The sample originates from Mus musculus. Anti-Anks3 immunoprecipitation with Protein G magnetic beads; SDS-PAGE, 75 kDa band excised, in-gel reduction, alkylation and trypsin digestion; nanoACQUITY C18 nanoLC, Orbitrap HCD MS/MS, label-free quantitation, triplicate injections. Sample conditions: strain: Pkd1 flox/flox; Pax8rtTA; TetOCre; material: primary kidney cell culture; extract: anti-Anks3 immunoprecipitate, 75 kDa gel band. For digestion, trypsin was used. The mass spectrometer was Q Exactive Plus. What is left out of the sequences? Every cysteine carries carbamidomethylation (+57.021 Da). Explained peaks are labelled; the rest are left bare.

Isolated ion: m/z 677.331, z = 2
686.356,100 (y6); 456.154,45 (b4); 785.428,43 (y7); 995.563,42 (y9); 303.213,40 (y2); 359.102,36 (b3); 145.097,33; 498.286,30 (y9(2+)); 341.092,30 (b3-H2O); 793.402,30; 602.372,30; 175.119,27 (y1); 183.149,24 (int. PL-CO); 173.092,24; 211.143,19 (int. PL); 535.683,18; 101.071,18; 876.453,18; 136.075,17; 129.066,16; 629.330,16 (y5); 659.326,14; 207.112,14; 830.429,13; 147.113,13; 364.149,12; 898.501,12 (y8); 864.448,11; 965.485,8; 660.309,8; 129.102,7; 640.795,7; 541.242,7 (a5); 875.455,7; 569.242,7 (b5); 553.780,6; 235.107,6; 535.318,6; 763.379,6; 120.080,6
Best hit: CSQ(-nh3)PLVGPNDKR [fair]
Precursor neutral mass: 1352.647 Da